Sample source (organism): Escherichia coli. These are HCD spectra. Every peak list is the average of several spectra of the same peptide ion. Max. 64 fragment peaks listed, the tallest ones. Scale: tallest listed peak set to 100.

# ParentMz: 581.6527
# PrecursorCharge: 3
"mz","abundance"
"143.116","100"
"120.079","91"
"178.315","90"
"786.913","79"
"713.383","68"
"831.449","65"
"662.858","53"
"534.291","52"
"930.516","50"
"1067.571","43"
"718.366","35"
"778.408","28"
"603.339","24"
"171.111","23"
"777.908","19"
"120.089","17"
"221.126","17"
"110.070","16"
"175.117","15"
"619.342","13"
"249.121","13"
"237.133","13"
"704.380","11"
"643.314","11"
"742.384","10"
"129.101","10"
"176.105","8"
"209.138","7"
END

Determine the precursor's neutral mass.
1741.936 Da. Working: subtract the proton mass 1.00728 from the m/z, then multiply by 3.

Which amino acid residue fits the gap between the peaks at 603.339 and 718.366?
A difference of 115.027 is observed; it matches aspartate (D), residue mass 115.027.

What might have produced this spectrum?
1. GLFTSGIHVLDELSVR, probability 99%

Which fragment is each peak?
110.070 [immonium H] | 120.079 [immonium F] | 143.116 [a2+] | 171.111 [b2+] | 175.117 [y1+] | 209.138 [internal-HV-CO] | 221.126 [internal-FT-CO] | 237.133 [internal-HV] | 249.121 [internal-FT] | 534.291 [y9++] | 603.339 [y5+] | 619.342 [y11++] | 662.858 [y12++] | 704.380 [y13-H2O++] | 713.383 [y13++] | 718.366 [y6+] | 777.908 [y14-H2O++] | 778.408 [y14-NH3++] | 786.913 [y14++] | 831.449 [y7+] | 930.516 [y8+] | 1067.571 [y9+]

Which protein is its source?
Multifunctional conjugation protein TraI (traI, P14565), residues 378 to 393.

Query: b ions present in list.
b2.